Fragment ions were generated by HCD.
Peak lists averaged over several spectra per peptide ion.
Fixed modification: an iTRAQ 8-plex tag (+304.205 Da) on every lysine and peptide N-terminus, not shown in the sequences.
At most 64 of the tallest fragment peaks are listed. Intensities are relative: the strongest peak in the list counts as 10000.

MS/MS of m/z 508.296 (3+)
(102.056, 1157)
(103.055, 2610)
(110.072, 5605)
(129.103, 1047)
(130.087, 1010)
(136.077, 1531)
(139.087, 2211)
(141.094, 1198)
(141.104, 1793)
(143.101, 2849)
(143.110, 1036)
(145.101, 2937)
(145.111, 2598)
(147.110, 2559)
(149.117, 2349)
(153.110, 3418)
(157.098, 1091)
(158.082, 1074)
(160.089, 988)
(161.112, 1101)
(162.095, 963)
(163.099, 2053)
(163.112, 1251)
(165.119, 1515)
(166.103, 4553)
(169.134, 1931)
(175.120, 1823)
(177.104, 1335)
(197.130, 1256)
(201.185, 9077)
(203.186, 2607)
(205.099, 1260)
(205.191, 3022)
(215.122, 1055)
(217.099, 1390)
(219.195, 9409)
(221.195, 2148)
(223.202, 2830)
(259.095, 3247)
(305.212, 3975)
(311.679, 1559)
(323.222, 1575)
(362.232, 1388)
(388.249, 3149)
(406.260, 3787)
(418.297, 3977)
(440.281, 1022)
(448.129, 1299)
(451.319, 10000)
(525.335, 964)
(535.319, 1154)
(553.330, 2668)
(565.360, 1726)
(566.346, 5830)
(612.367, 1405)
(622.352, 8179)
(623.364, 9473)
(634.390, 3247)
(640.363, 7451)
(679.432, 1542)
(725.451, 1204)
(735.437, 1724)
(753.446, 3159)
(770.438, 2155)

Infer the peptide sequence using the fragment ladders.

Since the precursor at m/z 508.296 has charge 3+, its neutral mass is 1521.866 Da.

y series, C-terminal end first, starting from the mass of water plus a proton (19.018):
y1 451.319: +432.301 = K(+304.21)
y2 566.346: +115.027 = D
y3 623.364: +57.018 = G
y4 770.438: +147.074 = F
MH+ exceeds the last y ion by 752.44, corresponding to residues not identified by this step

Beginning at a proton (1.007), read the b ions from the N-terminus:
b1 406.260: +405.253 = T with the terminal +304.21
b2 553.330: +147.070 = F
b3 640.363: +87.033 = S
b4 753.446: +113.083 = L/I

Calculated mass 1521.865 Da; matched peptide TFSLFGDK. Telling L from I takes more than these masses.

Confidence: 99%
Assigned peaks:
305.21,cleaved tag
406.26,b1
451.32,y1
525.34,a2
535.32,b2-H2O
553.33,b2
566.35,y2
612.37,a3
622.35,b3-H2O
623.36,y3
640.36,b3
725.45,a4
735.44,b4-H2O
753.45,b4
770.44,y4